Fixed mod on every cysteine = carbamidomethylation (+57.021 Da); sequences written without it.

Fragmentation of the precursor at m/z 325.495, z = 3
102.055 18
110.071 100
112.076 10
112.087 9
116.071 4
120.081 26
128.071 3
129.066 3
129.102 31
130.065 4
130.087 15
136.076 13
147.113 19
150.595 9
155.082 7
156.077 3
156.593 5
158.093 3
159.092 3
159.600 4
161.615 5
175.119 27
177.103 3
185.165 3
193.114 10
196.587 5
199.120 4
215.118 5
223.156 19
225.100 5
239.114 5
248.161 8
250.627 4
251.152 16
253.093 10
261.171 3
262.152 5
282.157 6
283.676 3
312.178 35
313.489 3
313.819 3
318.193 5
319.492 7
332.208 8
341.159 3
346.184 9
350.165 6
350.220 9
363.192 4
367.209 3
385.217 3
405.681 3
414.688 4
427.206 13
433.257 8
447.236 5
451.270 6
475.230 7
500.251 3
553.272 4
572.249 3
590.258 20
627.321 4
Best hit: (ac)-RFEDHTK
Est. probability: 0.80
Ion assignments: 102.055 imm E, 110.071 imm H, 112.087 imm R-NH3, 116.071 y2-NH3^2, 120.081 imm F, 129.102 y1-H2O, 130.087 y1-NH3, 147.113 y1, 193.114 y3^2, 199.120 b1, 225.100 int(DH-CO), 239.114 int(HT), 248.161 y2, 250.627 y4^2, 253.093 int(DH), 318.193 a2, 319.492 precursor-H2O^3, 346.184 b2, 367.209 y3-H2O, 385.217 y3, 405.681 b6-H2O^2, 414.688 b6^2, 447.236 a3, 475.230 b3, 500.251 y4, 572.249 b4-H2O, 590.258 b4

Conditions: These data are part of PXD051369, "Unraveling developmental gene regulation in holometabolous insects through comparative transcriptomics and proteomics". Species of origin: Bombyx mori. Recorded for this sample: material: whole animal; time: pupa, day 3 post-pupation; stage: pupa. Proteins were cut into peptides with trypsin. Precursors were fragmented using HCD; instrument: Orbitrap Exploris 480.